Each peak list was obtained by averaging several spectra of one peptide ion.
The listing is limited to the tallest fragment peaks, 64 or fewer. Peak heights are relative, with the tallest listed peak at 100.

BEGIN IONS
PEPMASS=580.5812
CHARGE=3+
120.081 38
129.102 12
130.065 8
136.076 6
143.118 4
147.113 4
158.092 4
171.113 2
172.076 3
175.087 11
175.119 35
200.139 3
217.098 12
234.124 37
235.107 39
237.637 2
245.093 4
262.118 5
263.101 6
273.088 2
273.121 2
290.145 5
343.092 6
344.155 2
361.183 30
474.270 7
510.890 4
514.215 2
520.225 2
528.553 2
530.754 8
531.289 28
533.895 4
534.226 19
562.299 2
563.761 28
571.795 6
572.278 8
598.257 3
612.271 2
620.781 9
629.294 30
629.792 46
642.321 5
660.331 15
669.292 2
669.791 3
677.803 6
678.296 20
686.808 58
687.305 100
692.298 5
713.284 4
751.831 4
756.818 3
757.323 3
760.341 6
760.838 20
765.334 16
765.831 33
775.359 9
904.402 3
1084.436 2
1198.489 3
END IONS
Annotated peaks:
* 175.119 = y1
* 290.145 = y2
* 361.183 = y3
* 474.270 = y4
* 237.637 = y4++
* 531.289 = y5
* 660.331 = y6
* 775.359 = y7
* 904.402 = y8
* 530.754 = y9++
* 158.092 = y1-NH3
* 273.121 = y2-NH3
* 344.155 = y3-NH3
* 642.321 = y6-H2O
* 120.081 = F immonium
Sequence: [Acetyl]-NFDNM[Oxidation]REDEGLADR 0.99
Modifications: acetylation on the N-terminus and oxidation on M5
Formula: C69H106N22O29S
Theoretical neutral mass: 1738.7217 Da
Backbone bonds with an ion: 9 of 13
Source protein: Alkyl hydroperoxide reductase C (ahpC, P0AE08)
Organism: Escherichia coli

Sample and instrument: The specimen is from Escherichia coli. Fragmentation type: HCD.